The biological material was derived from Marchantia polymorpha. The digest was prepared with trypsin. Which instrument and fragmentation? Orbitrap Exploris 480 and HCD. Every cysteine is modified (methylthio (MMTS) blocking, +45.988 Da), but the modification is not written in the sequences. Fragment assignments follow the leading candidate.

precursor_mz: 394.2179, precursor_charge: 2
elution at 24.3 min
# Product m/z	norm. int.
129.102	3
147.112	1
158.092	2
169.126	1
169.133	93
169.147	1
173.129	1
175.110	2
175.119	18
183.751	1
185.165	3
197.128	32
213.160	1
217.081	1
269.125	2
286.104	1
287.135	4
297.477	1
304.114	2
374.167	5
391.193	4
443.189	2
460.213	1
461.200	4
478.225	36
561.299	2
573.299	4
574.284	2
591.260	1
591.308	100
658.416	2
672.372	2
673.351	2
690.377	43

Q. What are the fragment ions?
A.
mz,ion
175.119,y1 +R
391.193,y3 +SE
478.225,y4 +S
591.308,y5 +I
690.377,y6 +V
197.128,b2 +PV
158.092,y1-NH3
287.135,y2-NH3
374.167,y3-NH3
460.213,y4-H2O
461.200,y4-NH3
573.299,y5-H2O
574.284,y5-NH3
672.372,y6-H2O
673.351,y6-NH3
169.133,a2
185.165,int(VI-CO)
213.160,int(VI)
217.081,int(SE)
286.104,int(SSE-H2O)
304.114,int(SSE)

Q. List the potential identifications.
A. PVISSER 0.99